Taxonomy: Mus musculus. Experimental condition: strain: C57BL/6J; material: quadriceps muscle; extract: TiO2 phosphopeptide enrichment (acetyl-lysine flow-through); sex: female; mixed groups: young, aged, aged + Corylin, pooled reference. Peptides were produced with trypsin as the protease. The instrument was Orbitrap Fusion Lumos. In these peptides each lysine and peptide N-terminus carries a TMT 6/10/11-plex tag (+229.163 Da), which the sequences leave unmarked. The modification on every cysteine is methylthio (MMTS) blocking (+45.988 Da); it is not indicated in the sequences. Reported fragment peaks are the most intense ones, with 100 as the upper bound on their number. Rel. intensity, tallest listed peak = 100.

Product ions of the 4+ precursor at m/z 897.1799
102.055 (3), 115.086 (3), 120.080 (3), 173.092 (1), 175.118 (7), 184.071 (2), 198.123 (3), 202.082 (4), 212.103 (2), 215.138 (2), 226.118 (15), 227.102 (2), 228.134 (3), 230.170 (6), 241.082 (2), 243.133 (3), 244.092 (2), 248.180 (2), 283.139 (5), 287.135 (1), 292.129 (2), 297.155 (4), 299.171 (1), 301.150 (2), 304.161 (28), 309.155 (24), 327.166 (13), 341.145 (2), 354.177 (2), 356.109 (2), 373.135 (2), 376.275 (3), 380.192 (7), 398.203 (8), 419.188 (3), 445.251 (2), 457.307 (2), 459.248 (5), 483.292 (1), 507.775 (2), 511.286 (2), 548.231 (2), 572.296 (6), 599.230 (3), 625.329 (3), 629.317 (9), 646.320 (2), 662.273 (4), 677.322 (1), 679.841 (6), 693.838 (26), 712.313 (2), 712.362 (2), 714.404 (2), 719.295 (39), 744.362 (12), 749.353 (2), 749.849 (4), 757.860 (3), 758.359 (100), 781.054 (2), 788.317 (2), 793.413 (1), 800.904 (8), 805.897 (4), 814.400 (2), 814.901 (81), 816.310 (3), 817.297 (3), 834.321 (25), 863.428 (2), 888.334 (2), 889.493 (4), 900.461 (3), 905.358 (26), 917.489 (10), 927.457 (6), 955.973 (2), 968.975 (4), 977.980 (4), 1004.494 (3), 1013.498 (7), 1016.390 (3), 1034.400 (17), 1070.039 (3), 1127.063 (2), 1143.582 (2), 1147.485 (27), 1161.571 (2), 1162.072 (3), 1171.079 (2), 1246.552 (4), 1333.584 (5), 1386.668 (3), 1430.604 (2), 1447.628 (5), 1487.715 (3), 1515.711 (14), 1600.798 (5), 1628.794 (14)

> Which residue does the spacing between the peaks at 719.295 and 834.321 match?
For a gap of 115.026, the match is asparagine (N) with deamidation, with residue mass 115.027.

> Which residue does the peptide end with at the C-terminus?
R, that is, arginine.

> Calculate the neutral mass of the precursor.
The m/z less the proton mass (1.00728), all multiplied by 4, is 3584.690 Da.

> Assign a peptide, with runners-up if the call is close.
  ARPCTIPENEEIPQTALNSVLEAN[Deamidated]GNEDER (0.99)

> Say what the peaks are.
imm. E: 102.055
internal-TA: 173.092
y(1): 175.118
internal-NS-H2O: 184.071
internal-PQ-CO: 198.123
internal-NS: 202.082
internal-TI: 215.138
internal-PQ: 226.118
internal-PE: 227.102
internal-LN: 228.134
cleaved tag: 230.170
internal-EI: 243.133
internal-EN: 244.092
internal-QTA-H2O: 283.139
y(2)-NH3: 287.135
internal-ALN: 299.171
internal-QTA: 301.150
y(2): 304.161
internal-PQT-H2O: 309.155
internal-PQT: 327.166
internal-PEN: 341.145
internal-ENE: 373.135
internal-PQTA: 398.203
y(3): 419.188
b(2): 457.307
b(6)^2+: 459.248
b(7)^2+: 507.775
internal-PQTAL: 511.286
y(4): 548.231
b(8)^2+: 572.296
internal-PENEE: 599.230
internal-PQTALN: 625.329
b(9)^2+: 629.317
y(5): 662.273
b(10)^2+: 693.838
internal-PENEEI: 712.313
y(6): 719.295
b(11)-H2O^2+: 749.353
b(11)-NH3^2+: 749.849
b(11)^2+: 758.359
b(12)-H2O^2+: 805.897
b(12)^2+: 814.901
y(7)-H2O: 816.310
y(7)-NH3: 817.297
y(7): 834.321
b(13)^2+: 863.428
y(8)-NH3: 888.334
a(6): 889.493
b(6)-NH3: 900.461
y(8): 905.358
b(6): 917.489
b(14)^2+: 927.457
b(15)-H2O^2+: 968.975
b(15)^2+: 977.980
b(16)-H2O^2+: 1004.494
b(16)^2+: 1013.498
y(9)-H2O: 1016.390
y(9): 1034.400
b(17)^2+: 1070.039
b(18)^2+: 1127.063
b(8): 1143.582
y(10): 1147.485
b(19)-H2O^2+: 1161.571
b(19)-NH3^2+: 1162.072
y(11): 1246.552
y(12): 1333.584
b(10): 1386.668
y(13)-NH3: 1430.604
y(13): 1447.628
a(11): 1487.715
b(11): 1515.711
a(12): 1600.798
b(12): 1628.794